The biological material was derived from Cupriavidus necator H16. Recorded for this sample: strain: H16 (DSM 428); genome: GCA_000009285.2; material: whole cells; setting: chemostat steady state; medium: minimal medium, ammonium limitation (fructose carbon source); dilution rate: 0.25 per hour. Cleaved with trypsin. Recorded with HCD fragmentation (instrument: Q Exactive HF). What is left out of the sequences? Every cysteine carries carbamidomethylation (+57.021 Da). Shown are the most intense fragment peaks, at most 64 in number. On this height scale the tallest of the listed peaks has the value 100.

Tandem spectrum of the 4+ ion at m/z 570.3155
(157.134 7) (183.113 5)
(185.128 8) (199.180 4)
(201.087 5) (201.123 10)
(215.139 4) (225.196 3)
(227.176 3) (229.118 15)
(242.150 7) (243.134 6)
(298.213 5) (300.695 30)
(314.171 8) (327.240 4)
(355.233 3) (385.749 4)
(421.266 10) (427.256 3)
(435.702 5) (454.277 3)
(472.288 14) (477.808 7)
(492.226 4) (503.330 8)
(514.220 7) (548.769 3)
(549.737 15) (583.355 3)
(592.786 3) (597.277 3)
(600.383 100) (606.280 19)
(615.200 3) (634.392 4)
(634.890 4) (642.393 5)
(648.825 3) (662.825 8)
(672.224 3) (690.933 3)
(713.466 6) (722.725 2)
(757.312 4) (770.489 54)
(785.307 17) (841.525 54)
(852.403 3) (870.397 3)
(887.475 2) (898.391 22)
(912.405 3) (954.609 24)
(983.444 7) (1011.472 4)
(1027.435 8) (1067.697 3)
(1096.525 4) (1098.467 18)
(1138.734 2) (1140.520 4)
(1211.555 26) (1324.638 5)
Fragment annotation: 503.330 is y4, 600.383 is y5 +P, 300.695 is y5++, 713.466 is y6 +L, 770.489 is y7 +G, 385.749 is y7++, 841.525 is y8 +A, 421.266 is y8++, 954.609 is y9 +L, 477.808 is y9++, 1067.697 is y10 +L, 1138.734 is y11 +A, 634.392 is y12++ +E, 690.933 is y13++ +L, 229.118 is b2 +ID, 785.307 is b7, 898.391 is b8 +I, 1011.472 is b9 +L, 1140.520 is b10 +E, 1211.555 is b11 +A, 606.280 is b11++, 1324.638 is b12 +L, 662.825 is b12++, 583.355 is y5-NH3, 597.277 is b11-H2O++, 201.123 is a2, 757.312 is a7, 870.397 is a8, 157.134 is AL-CO internal, 185.128 is AL internal, 199.180 is IL-CO internal, 201.087 is EA internal, 215.139 is LE-CO internal, 227.176 is IL internal, 242.150 is AGI internal, 243.134 is LE internal, 298.213 is ALL internal, 314.171 is LEA internal, 355.233 is AGIL internal, 427.256 is ILEA internal, 454.277 is PSIR internal, 634.890 is y12++ isotope
Shortlist:
1. IDMCHAGILEALLAGLPSIRK (99%)
Modified residues: only the fixed ones | Monoisotopic mass: 2277.2337 Da | Precursor error: -0.4 ppm | Share of listed intensity explained: 81% | From protein: ATP phosphoribosyltransferase regulatory subunit (hisZ, Q0K971) | Residues: 159-179 | Neutral mass: 2277.233 Da | Order not fixed by the main ion series: I1-D2, M3-G7, S18-K21